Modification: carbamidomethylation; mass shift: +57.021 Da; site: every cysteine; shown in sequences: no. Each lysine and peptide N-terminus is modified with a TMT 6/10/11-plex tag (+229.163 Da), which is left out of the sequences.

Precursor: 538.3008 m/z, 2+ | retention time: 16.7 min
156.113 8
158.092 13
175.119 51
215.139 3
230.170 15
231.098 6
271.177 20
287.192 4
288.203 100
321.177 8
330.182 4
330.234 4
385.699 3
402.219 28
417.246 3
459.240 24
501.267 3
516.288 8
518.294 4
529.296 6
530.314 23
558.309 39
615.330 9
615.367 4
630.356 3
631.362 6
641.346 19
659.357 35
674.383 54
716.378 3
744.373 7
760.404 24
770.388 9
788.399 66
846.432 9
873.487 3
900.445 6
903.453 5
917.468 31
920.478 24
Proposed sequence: GDGVTEIR, 0.99
Formula: C42[13C]4H79N12[15N]O16
Monoisotopic mass: 1074.5872 Da
Precursor error: -0.2 ppm
Matched intensity: 80%
Cleavages seen: 7 of 7
Measured neutral mass: 1074.587 Da
Order not fixed by the main ion series: none
Peak identities:
y(2): 288.203
b(6): 788.399
y(6): 674.383
y(1): 175.119
b(4): 558.309
b(5): 659.357
b(2): 402.219
b(3): 459.240
a(6): 760.404
a(4): 530.314
y(2)-NH3: 271.177
b(5)-H2O: 641.346
whole tag: 230.170
y(1)-NH3: 158.092
b(6)-H2O: 770.388
precursor-H2O 2+: 529.296
a(5): 631.362
internal TE: 231.098
b(1): 287.192
y(4): 518.294
y(3): 417.246
y(4)-NH3: 501.267

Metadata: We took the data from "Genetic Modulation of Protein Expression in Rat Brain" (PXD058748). Sample source (organism): Rattus norvegicus. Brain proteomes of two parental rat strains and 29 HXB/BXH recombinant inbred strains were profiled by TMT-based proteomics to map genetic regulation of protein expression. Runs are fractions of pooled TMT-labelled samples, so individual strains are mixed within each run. Sample details: material: whole brain. Proteolysis was carried out with trypsin. Peptides were fragmented with HCD and the spectra were recorded on Orbitrap Fusion.